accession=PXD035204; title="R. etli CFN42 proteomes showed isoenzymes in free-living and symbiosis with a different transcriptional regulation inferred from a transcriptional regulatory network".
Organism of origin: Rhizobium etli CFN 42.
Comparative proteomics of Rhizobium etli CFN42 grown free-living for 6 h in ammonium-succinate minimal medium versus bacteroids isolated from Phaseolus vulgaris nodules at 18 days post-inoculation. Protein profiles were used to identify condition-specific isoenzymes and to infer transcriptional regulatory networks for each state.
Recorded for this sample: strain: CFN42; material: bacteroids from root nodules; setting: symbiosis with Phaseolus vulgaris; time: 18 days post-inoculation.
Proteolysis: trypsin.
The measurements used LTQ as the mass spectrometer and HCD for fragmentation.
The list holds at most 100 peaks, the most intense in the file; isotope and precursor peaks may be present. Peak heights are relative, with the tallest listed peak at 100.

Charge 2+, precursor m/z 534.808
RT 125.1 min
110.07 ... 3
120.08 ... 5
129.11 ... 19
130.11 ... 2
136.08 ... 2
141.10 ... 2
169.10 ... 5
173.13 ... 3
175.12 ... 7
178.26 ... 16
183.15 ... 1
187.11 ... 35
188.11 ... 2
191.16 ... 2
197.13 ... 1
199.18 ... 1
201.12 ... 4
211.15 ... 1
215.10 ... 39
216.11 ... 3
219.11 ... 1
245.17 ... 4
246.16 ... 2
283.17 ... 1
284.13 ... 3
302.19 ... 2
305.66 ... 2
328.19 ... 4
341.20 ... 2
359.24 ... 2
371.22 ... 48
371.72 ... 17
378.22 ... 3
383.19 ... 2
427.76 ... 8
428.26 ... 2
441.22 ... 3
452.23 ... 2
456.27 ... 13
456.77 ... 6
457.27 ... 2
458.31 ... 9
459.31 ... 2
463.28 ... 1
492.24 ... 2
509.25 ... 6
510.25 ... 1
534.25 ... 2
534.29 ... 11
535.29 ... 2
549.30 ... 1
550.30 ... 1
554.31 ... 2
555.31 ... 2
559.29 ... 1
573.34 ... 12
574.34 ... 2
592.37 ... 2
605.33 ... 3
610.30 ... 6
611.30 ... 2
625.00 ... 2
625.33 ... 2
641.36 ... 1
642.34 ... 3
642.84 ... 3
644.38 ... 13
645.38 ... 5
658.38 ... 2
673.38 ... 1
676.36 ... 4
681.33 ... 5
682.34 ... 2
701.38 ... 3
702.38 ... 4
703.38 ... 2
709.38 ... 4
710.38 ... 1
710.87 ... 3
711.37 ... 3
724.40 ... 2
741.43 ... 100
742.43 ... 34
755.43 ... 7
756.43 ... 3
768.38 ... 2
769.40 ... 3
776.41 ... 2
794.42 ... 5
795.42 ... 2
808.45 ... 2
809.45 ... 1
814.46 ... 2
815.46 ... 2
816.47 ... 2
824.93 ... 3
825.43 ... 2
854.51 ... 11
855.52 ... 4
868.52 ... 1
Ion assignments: int. PA-28 141.10, int. PA 169.10, y1 175.12, int. LP-28 183.15, a2 187.11, a2 13C 188.11, int. LP 211.15, b2 215.10, b2 13C 216.11, y2 246.16, int. PAD 284.13, b3 328.19, y3 359.24, y7^2 371.22, y7^2 13C 371.72, int. PADV 383.19, y8^2 427.76, y8^2 13C 428.26, y4 458.31, y4 13C 459.31, y5 573.34, y5 13C 574.34, y6 644.38, y6 13C 645.38, y7-17 724.40, y7 741.43, y7 13C 742.43, y8 854.51, y8 13C 855.52
Best hit: DVLPADVLAR, probability 0.99
PTMs: none; Elemental formula: C47H81N13O15; Matched intensity: 62%; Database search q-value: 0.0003; Precursor neutral mass: 1067.601 Da